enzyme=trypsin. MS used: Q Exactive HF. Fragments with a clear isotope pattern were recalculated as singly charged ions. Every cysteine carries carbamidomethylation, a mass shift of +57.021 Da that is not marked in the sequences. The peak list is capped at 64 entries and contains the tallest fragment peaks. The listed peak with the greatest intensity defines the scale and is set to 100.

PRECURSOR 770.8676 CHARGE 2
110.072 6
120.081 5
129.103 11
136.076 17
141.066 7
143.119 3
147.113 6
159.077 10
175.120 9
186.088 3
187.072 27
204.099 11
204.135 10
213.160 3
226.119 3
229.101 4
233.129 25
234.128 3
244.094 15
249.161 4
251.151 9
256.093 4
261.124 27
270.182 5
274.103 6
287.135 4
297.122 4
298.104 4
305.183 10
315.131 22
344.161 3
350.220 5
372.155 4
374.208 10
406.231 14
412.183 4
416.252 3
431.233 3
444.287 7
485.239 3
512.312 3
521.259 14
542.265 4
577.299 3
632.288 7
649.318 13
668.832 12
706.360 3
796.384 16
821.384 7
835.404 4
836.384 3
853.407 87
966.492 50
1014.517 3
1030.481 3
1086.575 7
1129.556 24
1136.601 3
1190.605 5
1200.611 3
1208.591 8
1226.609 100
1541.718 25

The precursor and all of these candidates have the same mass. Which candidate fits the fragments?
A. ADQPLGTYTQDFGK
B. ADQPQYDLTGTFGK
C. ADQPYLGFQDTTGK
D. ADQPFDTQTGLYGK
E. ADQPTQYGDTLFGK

Candidate C. For the b and y ions, the match counts are 7 for A, 7 for B, 14 for C, 7 for D and 7 for E.

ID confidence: 99%
Peak annotations: y1 (147.113), y2 (204.135), y3 (305.183), y4 (406.231), y5 (521.259), y6 (649.318), y7 (796.384), y8 (853.407), y9 (966.492), y10 (1129.556), y11 (1226.609), b2 (187.072), b3 (315.131), b4 (412.183), y1-H2O (129.103), y6-NH3 (632.288), y8-H2O (835.404), y8-NH3 (836.384), y11-H2O (1208.591), y12-H2O(2+) (668.832), b3-H2O (297.122), b3-NH3 (298.104), a2 (159.077), a3 (287.135), internal QP (226.119), internal PY-CO (233.129), internal DQ (244.094), internal PY (261.124), internal PYL (374.208), internal PYLG (431.233), internal PYLGFQ (706.360), immonium F (120.081), immonium Y (136.076)